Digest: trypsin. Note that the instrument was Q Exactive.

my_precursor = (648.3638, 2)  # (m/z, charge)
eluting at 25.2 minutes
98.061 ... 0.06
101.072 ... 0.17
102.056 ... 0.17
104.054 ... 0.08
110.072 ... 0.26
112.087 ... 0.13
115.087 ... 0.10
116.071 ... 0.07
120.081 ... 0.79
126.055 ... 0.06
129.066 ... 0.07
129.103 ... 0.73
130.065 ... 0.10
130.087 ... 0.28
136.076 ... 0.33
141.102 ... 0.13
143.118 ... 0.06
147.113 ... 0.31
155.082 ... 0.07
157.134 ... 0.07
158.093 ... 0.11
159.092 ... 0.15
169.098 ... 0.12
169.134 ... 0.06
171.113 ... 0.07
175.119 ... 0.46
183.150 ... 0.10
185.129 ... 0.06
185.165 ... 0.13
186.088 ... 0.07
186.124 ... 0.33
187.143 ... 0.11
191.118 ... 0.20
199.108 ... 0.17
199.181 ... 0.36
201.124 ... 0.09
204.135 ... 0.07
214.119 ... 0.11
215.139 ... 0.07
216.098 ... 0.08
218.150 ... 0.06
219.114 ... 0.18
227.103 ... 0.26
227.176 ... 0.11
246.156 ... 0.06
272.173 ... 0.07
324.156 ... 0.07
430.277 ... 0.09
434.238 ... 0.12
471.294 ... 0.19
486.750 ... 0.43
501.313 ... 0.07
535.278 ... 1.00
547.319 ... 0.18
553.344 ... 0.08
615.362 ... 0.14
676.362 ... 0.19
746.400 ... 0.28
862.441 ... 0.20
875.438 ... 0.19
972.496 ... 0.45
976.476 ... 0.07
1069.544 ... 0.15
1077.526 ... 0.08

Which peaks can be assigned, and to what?
175.119 y1 +R; 246.156 y2 +A; 430.277 y4 +AL; 501.313 y5 +A; 615.362 y6 +N; 746.400 y7 +M; 875.438 y8 +E; 972.496 y9 +P; 486.750 y9(2+); 1069.544 y10 +P; 535.278 y10(2+); 227.176 b2 +LL; 158.093 y1-17; 199.181 a2; 324.156 PPE internal; 102.056 Imm-E; 104.054 Imm-M; 112.087 Imm-R-17

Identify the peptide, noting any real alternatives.
LLPPEMNAALAR [secure]
Looks chimeric with: FATNWELSTAR (2+), giving 219.114 b2; 434.238 y4; 547.319 y5; 676.362 y6; 862.441 y7